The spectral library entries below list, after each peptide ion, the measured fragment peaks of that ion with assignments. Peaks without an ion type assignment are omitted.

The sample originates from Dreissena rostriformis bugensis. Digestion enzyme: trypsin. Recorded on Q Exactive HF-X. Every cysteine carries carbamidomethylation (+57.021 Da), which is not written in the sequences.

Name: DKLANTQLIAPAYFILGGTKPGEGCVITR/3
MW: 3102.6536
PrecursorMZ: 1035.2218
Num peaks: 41
101.071 11 Imm-Q
120.081 27 Imm-F
136.075 18 Imm-Y
175.118 15 y1+
214.154 10 int(QL-CO)
226.118 17 b2-H2O+
242.148 11 int(QL)
244.128 12 b2+
332.157 9 int(PAY)
339.200 20 b3-H2O+
357.213 18 b3+
428.248 18 b4+
457.235 7 int(NTQL)
479.225 8 int(PAYF)
626.313 9 b6-NH3+
666.334 9 y13++
700.380 7 b13++
705.371 16 y6+
722.879 11 y14++
867.440 10 b8-NH3+
884.491 9 b8+
988.485 100 y9+
997.549 18 b9+
1018.534 49 y19++
1029.534 18 precursor-NH3+++
1054.042 44 y20++
1068.587 16 b10+
1110.590 37 y21++
1116.561 10 y10+
1167.126 16 y22++
1167.630 35 y22++ 13C
1222.633 8 y23-NH3++
1231.153 12 y23++
1274.656 12 y12+
1281.684 12 y24++
1331.672 51 y13+
1374.218 10 y26++
1399.740 9 b13+
1444.745 21 y14+
1557.807 8 y15+
1704.893 7 y16+
How sure: 99%